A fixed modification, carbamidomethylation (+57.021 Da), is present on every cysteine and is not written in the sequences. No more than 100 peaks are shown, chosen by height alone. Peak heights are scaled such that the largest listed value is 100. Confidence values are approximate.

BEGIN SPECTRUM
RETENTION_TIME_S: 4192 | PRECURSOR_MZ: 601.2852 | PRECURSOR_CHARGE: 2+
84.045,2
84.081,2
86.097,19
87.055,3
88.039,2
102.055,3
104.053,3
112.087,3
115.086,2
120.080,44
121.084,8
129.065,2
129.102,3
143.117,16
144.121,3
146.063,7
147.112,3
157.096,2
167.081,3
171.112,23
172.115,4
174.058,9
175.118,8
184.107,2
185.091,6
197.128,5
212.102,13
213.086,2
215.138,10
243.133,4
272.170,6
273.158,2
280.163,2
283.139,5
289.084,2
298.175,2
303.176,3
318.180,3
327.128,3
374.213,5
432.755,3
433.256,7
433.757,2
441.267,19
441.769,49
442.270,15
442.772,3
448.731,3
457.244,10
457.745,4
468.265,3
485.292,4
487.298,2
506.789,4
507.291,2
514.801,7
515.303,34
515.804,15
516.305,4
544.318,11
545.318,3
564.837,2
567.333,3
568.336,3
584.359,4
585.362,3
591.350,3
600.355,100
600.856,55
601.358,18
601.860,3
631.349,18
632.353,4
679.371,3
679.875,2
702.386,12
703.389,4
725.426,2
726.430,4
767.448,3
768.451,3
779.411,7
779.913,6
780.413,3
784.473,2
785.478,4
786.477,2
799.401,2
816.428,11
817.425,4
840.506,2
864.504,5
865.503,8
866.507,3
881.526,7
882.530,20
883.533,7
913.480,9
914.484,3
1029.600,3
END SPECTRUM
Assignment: [Acetyl]-MDPNASGLAQR
How sure: very strong
Mods: acetylation on the N-terminus; Chemical formula: C48H80N16O18S; Precursor error: +0.1 ppm; Matched intensity: 21%; Backbone bonds with an ion: 10 of 10; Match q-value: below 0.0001; Protein: UDP-N-acetylhexosamine pyrophosphorylase (UAP1, A0A671W0J6); Stretches of unproven order: none
Annotated peaks: L/I immonium 86.097, y6 631.349, y7 702.386, y8 816.428, y5 544.318, y9++ 457.244, b1 174.058, y9 913.480, y1 175.118, a1 146.063, y3 374.213, PNA internal 283.139, y9++ iso1 457.745, y8 iso1 817.425, y7 iso1 703.389, y6 iso1 632.353, y9 iso1 914.484, R-NH3 immonium 112.087, N immonium 87.055, y9-NH3++ 448.731, M immonium 104.053, DPN internal 327.128, y2 303.176, y5 iso1 545.318, y4 487.298, D immonium 88.039, Q-NH3 immonium 84.045, y8-NH3 799.401, b2 289.084

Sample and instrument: The sample was obtained from Sparus aurata. Sample details: material: skin mucus; treatment: hypoxia. Digestion of the proteins employed trypsin. Analysis was carried out on Q Exactive.